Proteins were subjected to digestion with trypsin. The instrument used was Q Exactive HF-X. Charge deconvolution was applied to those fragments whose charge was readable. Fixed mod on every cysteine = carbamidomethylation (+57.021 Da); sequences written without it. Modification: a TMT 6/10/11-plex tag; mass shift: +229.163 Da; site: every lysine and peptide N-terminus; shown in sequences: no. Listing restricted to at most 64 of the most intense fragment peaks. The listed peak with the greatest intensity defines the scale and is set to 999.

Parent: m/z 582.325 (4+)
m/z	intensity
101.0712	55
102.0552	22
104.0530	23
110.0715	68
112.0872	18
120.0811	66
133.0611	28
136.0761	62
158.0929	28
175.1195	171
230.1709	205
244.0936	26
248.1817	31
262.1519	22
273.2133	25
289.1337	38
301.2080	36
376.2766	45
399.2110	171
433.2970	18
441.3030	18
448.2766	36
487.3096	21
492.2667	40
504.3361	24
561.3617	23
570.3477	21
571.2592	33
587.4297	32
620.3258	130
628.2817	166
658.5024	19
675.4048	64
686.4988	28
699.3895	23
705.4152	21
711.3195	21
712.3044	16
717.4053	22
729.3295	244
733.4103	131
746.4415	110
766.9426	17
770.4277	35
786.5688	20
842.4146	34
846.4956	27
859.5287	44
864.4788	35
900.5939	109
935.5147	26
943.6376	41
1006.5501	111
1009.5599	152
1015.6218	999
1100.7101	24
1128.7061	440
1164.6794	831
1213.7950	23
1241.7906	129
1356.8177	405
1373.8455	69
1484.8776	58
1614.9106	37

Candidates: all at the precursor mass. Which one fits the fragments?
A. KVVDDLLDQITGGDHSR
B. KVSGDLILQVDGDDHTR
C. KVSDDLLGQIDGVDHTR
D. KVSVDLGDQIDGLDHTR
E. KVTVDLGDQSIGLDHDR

Option A. Per candidate, the matched b and y ions number 15 for A, 3 for B, 3 for C, 4 for D and 3 for E.

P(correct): 99%
Peak identities: 175.1195 [y1]; 262.1519 [y2]; 399.2110 [y3]; 571.2592 [y5]; 628.2817 [y6]; 729.3295 [y7]; 842.4146 [y8]; 587.4297 [b1]; 686.4988 [b2]; 900.5939 [b4]; 1015.6218 [b5]; 1128.7061 [b6]; 1241.7906 [b7]; 1356.8177 [b8]; 1484.8776 [b9]; 158.0929 [y1-NH3]; 711.3195 [y7-H2O]; 712.3044 [y7-NH3]; 658.5024 [a2]; 1100.7101 [a6]; 1213.7950 [a7]; 244.0936 [int. DQ]; 101.0712 [imm Q]; 110.0715 [imm H]; 112.0872 [imm R-NH3]; 230.1709 [tag ion]